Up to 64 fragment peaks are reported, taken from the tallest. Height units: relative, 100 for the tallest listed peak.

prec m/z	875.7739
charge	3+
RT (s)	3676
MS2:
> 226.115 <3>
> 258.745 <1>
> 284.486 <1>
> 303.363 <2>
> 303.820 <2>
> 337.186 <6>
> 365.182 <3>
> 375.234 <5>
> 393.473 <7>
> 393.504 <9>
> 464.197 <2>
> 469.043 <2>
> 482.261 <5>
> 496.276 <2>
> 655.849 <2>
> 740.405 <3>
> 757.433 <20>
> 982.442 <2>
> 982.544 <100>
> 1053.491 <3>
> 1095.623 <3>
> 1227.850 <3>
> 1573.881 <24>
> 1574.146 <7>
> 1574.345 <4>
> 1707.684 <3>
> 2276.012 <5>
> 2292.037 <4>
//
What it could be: {"EGPVVNSNANAATASM[+15.9949]IPQPWVTVR": "90%"}
Modified residues: oxidation on M16
Molecular formula: C113H181N33O37S
Calculated monoisotopic mass: 2624.3017 Da
Share of listed intensity explained: 63%
Backbone bonds with an ion: 7 of 24
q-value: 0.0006
From protein: HTH La-type RNA-binding domain-containing protein (A0A3Q0KF80)
Protein positions: 54-78
Taxon: Schistosoma mansoni
Stretches of unproven order: E1-V5, N6-N10, A12-M16, P18-Q19, P20-V22, T23-R25
Fragment matches: y8 (982.544); y6 (757.433); y3 (375.234); b5 (482.261); y9 (1095.623); b4-H2O (365.182); b11 (1053.491); y6-NH3 (740.405); b10 (982.442)

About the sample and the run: Origin (species): Schistosoma mansoni. Conditions of this sample: material: esophageal fragment of adult worm; time: adult, 45 days after mouse infection. Proteins were subjected to digestion with trypsin. Recorded on Q Exactive HF.